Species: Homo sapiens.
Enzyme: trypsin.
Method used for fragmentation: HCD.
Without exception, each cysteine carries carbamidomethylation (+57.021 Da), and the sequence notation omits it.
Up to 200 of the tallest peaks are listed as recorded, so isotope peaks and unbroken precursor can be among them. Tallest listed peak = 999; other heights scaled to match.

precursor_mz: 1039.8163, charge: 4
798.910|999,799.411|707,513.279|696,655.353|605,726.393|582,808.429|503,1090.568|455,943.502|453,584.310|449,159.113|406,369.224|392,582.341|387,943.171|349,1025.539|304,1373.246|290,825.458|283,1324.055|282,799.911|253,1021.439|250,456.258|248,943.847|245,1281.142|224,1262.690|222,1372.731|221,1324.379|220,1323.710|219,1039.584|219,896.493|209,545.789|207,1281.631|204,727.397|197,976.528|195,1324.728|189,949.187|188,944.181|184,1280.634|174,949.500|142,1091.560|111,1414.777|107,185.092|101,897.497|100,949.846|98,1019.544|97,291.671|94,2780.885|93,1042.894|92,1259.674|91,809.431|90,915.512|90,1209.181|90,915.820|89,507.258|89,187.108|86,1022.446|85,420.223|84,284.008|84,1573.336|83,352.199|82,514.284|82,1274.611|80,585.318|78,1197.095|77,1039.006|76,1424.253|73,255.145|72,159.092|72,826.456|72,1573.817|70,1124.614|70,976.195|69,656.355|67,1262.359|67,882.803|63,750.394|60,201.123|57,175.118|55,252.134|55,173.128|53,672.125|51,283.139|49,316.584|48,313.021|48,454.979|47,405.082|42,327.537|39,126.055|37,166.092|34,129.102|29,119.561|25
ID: SVPSPMTFLLLVKGQQADLARYSVTQVTVEAVAAAGSPPR at M+1
Match probability: 0.90
PTMs: none
Monoisotopic mass: 4154.2198 Da
Cleavages seen: 13 of 39
Protein match: Cadherin-related family member 5 (CDHR5, Q9HBB8)
Protein positions: 314-353
Taxon: Homo sapiens
Measured neutral mass: 4155.236 Da (M+1 peak)
Stretches of unproven order: S1-V2, P3-S4, P5-T28
Fragment ions:
y1 175.118
y3 369.224
y4 456.258
y5 513.279
y6 584.310
y7 655.353
y8 726.393
y9 825.458
y10 896.493
y11 1025.539
y12 1124.614
y36 3+ 1262.359
y38 3+ 1323.710
b2 187.108
y2-NH3 255.145
y3-NH3 352.199
y9-NH3 808.429
a2 159.113
VT-CO internal 173.128
PS internal 185.092
VT internal 201.123
y5 isotope 514.284
y6 isotope 585.318
y7 isotope 656.355
y8 isotope 727.397
y9-NH3 isotope 809.431
y9 isotope 826.456
y10 isotope 897.497
y36 3+ isotope 1262.690
y38 3+ isotope 1324.055
y38 3+ 2nd isotope 1324.379